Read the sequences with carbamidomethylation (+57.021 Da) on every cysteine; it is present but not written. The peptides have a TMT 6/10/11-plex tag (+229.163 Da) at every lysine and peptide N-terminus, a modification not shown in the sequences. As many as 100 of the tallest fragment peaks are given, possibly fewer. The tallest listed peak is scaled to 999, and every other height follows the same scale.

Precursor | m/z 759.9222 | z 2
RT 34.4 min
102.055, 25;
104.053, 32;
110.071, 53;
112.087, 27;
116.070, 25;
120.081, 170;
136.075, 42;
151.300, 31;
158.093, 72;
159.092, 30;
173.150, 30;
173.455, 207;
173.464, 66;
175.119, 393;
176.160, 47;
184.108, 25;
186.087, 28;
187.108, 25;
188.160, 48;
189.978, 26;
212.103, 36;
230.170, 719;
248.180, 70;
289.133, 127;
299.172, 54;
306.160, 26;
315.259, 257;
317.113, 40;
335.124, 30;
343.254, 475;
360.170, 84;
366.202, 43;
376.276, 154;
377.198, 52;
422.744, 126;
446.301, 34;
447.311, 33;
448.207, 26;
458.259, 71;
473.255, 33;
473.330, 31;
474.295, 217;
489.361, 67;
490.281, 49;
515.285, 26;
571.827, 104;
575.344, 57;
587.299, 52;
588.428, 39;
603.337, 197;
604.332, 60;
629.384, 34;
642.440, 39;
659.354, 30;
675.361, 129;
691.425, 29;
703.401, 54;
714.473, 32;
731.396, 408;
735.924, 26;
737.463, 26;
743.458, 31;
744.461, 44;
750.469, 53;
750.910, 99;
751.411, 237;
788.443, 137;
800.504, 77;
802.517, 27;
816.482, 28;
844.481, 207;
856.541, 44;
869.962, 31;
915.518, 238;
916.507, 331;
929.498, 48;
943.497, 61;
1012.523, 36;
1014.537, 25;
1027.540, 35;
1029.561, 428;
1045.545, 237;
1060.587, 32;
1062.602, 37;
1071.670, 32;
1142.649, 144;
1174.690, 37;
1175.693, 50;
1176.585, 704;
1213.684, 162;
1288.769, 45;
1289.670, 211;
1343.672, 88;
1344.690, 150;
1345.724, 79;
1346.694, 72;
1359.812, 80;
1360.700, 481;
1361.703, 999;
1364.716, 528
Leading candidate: LMEQLANLAMR, probability 0.95
PTMs: only the fixed ones; Molecular formula: C62[13C]4H116N17[15N]O18S2; Theoretical neutral mass: 1517.8261 Da; Mass error: +2.5 ppm; Intensity explained: 55%; Backbone bonds with an ion: 10 of 10; Order not fixed by the main ion series: none
Peak labels:
immonium E: 102.06
immonium M: 104.05
immonium R-NH3: 112.09
y1-NH3: 158.09
y1: 175.12
internal AN: 186.09
whole tag: 230.17
y2-NH3: 289.13
internal LAN: 299.17
y2: 306.16
a1: 315.26
b1: 343.25
y3-NH3: 360.17
y3: 377.20
a2: 446.30
y4-NH3: 473.26
b2: 474.30
y4: 490.28
a3: 575.34
y5-NH3: 587.30
b3: 603.34
y6: 675.36
a4: 703.40
b4: 731.40
precursor-H2O(2+): 750.91
precursor-NH3(2+): 751.41
y7: 788.44
a5: 816.48
b5: 844.48
b6: 915.52
y8: 916.51
y9-H2O: 1027.54
b7: 1029.56
y9: 1045.55
b8: 1142.65
y10: 1176.59
b9: 1213.68

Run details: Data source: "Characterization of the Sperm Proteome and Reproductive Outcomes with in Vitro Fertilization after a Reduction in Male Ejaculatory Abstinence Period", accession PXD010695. The sample was obtained from Homo sapiens. Recorded for this sample: material: sperm from semen; clinical group: normal. Proteins were digested with trypsin. Fragment spectra were generated by HCD and measured on Orbitrap Fusion.